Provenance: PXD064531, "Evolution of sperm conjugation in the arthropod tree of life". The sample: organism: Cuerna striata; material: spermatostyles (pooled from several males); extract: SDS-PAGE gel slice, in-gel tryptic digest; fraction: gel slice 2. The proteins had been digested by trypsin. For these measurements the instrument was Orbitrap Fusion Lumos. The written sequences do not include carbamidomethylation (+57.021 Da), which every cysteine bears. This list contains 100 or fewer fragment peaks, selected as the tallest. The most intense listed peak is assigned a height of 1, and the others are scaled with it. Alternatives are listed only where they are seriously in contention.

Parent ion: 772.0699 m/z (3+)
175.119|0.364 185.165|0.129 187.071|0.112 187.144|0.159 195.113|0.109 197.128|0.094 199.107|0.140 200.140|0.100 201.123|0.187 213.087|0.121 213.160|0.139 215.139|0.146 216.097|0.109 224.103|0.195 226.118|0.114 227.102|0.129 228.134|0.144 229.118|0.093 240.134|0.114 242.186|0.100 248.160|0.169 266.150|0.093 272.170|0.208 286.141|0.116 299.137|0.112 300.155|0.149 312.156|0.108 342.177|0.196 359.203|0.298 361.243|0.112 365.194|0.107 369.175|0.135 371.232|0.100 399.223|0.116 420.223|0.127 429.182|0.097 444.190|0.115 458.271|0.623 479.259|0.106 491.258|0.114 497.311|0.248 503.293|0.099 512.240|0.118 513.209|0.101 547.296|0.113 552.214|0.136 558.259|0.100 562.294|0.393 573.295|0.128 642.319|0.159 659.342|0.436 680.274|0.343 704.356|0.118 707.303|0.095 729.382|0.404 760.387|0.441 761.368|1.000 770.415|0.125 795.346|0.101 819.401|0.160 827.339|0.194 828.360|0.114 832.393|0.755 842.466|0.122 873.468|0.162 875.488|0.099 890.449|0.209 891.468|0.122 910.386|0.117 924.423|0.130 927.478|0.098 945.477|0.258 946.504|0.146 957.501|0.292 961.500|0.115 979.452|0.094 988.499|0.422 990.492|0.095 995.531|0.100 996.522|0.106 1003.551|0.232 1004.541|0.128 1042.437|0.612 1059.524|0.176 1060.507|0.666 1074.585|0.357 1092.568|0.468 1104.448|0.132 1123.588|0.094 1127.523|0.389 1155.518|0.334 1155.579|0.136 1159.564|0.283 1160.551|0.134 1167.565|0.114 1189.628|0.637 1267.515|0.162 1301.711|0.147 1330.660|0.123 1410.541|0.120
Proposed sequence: LKETEQM(+15.99)HNIALETIADITK (90%)
Molecular formula: C99H168N26O35S
Matched intensity: 13%
Cleavages seen: 9 of 19
Neutral mass: 2313.188 Da
Stretches of unproven order: L1-K2, T4-Q6, M7-H8, L12-D17, T19-K20
Assigned peaks: {"242.186": "b2", "248.160": "y2", "361.243": "y3", "365.194": "b6^2+", "371.232": "b3", "704.356": "b12-NH3^2+", "729.382": "b6", "819.401": "b14-NH3^2+", "873.468": "y8-NH3", "1003.551": "y9", "1074.585": "y10", "1127.523": "b9", "1301.711": "y12"}
Likely co-fragmented peptide: DNHNAQFTNIVDIAGMDVPSR, charge 3, m/z 772.04; its peaks: y1 175.119, y3 359.203, y4 458.271, b5 552.214, y5 573.295, b6 680.274, b7 827.339, y8 832.393, y9 945.477, b9 1042.437, y10 1060.507, b10 1155.518